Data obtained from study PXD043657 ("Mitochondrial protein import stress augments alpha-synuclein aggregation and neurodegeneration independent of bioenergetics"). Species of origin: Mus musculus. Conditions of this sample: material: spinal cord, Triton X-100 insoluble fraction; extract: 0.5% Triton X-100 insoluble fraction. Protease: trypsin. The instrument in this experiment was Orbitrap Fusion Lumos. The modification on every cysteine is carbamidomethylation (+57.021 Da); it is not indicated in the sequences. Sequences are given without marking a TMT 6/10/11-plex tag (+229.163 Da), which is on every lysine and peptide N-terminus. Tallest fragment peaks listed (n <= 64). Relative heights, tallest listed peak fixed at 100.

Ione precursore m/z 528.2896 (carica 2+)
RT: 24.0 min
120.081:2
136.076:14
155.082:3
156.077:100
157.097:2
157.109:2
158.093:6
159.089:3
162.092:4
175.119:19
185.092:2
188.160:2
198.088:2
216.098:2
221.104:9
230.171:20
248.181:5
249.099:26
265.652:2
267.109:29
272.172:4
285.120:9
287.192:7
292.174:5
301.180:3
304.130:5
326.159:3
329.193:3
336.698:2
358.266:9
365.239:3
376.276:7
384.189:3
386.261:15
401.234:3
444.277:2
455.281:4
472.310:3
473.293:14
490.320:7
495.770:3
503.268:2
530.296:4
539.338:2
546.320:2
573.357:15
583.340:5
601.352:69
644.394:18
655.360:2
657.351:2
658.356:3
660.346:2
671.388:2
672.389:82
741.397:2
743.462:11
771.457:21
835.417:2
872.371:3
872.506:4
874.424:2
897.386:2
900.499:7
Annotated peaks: y1 156.077, y2 285.120, y3 384.189, b1 287.192, b2 386.261, b3 473.293, b4 601.352, b5 672.389, b6 771.457, b7 900.499, y2-H2O 267.109, b3-H2O 455.281, b4-H2O 583.340, b5-NH3 655.360, a2 358.266, a4 573.357, a5 644.394, a6 743.462, a7 872.506, internal SQ-H2O 198.088, internal SQ 216.098, whole tag 230.171
Likeliest peptide: GVSQAVEH (near certain)
PTMs: only the fixed ones | Elemental formula: C42[13C]4H75N12[15N]O15 | Calculated mass: 1054.5610 Da | Precursor mass error: +3.4 ppm | Backbone bonds with an ion: 7 of 7 | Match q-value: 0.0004 | Termini: one end was not made by the enzyme | Residues the ladder does not order: none